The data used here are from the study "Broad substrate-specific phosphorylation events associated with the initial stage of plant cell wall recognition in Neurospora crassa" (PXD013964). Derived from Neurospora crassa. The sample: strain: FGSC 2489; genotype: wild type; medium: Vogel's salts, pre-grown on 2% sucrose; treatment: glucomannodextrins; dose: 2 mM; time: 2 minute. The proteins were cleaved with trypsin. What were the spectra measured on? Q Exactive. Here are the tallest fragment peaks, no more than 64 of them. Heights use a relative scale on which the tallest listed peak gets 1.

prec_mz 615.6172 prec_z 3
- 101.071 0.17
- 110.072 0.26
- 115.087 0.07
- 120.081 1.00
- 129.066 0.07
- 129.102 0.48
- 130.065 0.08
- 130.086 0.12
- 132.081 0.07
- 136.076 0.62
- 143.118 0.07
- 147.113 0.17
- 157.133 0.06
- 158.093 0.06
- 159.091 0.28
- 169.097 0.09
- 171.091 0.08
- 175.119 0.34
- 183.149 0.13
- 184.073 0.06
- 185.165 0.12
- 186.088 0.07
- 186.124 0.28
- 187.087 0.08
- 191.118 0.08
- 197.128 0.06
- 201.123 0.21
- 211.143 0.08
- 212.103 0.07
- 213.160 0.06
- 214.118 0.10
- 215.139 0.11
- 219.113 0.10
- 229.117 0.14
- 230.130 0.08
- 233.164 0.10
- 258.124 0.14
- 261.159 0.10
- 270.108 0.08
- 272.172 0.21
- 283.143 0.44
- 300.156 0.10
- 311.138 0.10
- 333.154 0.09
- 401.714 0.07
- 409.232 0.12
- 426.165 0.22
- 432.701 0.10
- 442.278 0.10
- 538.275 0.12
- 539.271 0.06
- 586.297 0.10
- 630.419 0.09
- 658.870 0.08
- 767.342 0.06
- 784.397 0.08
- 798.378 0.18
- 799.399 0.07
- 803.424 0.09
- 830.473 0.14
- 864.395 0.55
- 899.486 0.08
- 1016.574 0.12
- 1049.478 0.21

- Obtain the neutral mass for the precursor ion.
  Neutral mass: 1843.830 Da; formula: (m/z − 1.00728) × 3.

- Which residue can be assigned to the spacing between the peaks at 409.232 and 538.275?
  The difference is 129.043, which corresponds to glutamate (E), residue mass 129.043.

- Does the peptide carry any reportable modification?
  No modification to report.

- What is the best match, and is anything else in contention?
  * FYDIAWGQPNDEHPR | very high

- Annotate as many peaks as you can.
  Imm-Q 101.07 | Imm-H 110.07 | Imm-F 120.08 | Imm-Y 136.08 | y1-NH3 158.09 | Imm-W 159.09 | y1 175.12 | GQ internal 186.09 | DI-CO internal 201.12 | PN internal 212.10 | DI internal 229.12 | AW-CO internal 230.13 | AW internal 258.12 | y2 272.17 | a2 283.14 | DIA internal 300.16 | b2 311.14 | y3 409.23 | b3 426.17 | y7++ 432.70 | y4 538.28 | y6 767.34 | y7 864.40 | y9 1049.48